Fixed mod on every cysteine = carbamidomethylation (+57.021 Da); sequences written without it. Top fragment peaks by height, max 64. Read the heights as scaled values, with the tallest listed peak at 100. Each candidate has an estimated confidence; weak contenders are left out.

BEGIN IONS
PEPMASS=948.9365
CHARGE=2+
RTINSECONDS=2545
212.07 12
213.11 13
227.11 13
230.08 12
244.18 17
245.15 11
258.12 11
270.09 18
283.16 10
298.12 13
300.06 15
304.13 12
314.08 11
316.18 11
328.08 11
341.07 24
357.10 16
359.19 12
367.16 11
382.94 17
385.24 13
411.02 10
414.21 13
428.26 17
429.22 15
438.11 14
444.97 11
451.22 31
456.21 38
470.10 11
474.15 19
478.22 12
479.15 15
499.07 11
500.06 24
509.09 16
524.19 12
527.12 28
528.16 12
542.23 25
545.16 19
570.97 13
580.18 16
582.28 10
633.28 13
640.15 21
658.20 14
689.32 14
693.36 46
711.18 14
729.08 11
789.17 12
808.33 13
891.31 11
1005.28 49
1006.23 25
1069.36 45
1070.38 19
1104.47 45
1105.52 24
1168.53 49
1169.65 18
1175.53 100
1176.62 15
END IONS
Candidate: AGTEDALAVNM[+15.9949]DLEFER - high, 99%
PTMs: oxidation on M11
Formula: C79H125N21O31S
Calculated monoisotopic mass: 1895.8571 Da
Mass error: +0.7 ppm
Share of listed intensity explained: 36%
Bonds covered: 12 of 16
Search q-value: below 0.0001
Protein match: Aconitate hydratase A (citB, P09339)
Protein positions: 143-159
Protein's organism: Bacillus subtilis
Neutral mass: 1895.858 Da
Assigned peaks: {"212.07": "b3-H2O", "230.08": "b3", "304.13": "y2", "341.07": "b4-H2O", "359.19": "b4", "451.22": "y3", "456.21": "b5-H2O", "474.15": "b5", "527.12": "b6-H2O", "528.16": "b6-H2O isotope", "545.16": "b6", "580.18": "y4", "658.20": "b7", "693.36": "y5", "808.33": "y6", "1069.36": "y8", "1070.38": "y8 isotope", "1168.53": "y9", "1169.65": "y9 isotope"}

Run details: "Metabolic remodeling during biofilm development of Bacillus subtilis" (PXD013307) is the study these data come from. The biological source of the sample is Bacillus subtilis subsp. subtilis NCIB 3610 = ATCC 6051 = DSM 10. Recorded for this sample: strain: NCIB 3610; material: pellicle biofilm cells; time: 28 h. Digestion: trypsin. Peptides were fragmented with HCD. The fragment scans are low resolution (about ±0.5 m/z).